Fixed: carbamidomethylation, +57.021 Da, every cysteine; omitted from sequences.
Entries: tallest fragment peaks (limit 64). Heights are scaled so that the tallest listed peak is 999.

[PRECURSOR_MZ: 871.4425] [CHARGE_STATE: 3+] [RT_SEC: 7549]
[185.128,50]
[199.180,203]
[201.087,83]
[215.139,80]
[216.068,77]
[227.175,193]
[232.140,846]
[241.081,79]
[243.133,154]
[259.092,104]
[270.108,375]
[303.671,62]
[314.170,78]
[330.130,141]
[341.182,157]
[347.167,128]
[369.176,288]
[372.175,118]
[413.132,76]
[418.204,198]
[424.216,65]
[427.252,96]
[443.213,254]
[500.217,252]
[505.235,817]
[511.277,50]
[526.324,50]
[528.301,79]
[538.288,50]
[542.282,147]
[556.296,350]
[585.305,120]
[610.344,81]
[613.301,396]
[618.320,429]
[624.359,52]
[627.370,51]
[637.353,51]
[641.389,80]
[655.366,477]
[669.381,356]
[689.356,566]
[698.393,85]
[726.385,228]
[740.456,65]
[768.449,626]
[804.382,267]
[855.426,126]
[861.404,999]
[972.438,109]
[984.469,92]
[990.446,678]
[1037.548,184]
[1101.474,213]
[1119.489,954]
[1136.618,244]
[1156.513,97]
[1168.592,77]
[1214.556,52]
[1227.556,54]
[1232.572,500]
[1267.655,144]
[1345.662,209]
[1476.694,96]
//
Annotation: 232.140 = y2+ +GR; 347.167 = y3+ +D; 418.204 = y4+ +A; 505.235 = y5+ +S; 618.320 = y6+ +I; 689.356 = y7+ +A; 804.382 = y8+ +D; 861.404 = y9+ +G; 990.446 = y10+ +E; 1119.489 = y11+ +E; 1232.572 = y12+ +I; 1345.662 = y13+ +L; 1476.694 = y14+ +M; 227.175 = b2+ +IL; 427.252 = b4+ +AE; 556.296 = b5+ +E; 669.381 = b6+ +L; 768.449 = b7+ +V; 1037.548 = b10+ +PGD; 1136.618 = b11+ +V; 1267.655 = b12+ +M; 972.438 = y10-H2O+; 1101.474 = y11-H2O+; 1214.556 = y12-H2O+; 538.288 = b5-H2O+; 199.180 = a2+; 528.301 = a5+; 641.389 = a6+; 740.456 = a7+; 185.128 = int. LA; 201.087 = int. AE; 215.139 = int. EL-CO; 241.081 = int. EE-H2O; 243.133 = int. EL; 259.092 = int. EE; 270.108 = int. PGD; 314.170 = int. LAE; 330.130 = int. AEE; 369.176 = int. VPGD; 372.175 = int. EEL; 443.213 = int. LAEE; 500.217 = int. PGDVM; 613.301 = int. PGDVML
ID: ILAEELVPGDVMLIEEGDAISADGR, almost certain
PTMs: none | Molecular formula: C112H186N28O41S | Error: +0.2 ppm | Bonds covered: 19 of 24 | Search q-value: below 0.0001 | Neutral mass: 2611.306 Da | Order not shown by the fragments: A3-E4, P8-D10, G24-R25

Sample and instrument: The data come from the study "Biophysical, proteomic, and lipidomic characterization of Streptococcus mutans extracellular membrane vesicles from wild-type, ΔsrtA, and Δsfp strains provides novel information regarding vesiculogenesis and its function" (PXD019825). Organism: Streptococcus mutans serotype C. Sample details: material: cytoplasmic membrane; medium: Terleckyj defined medium; genotype: wild type. Proteins were cut into peptides with trypsin. The instrument in this experiment was Q Exactive HF.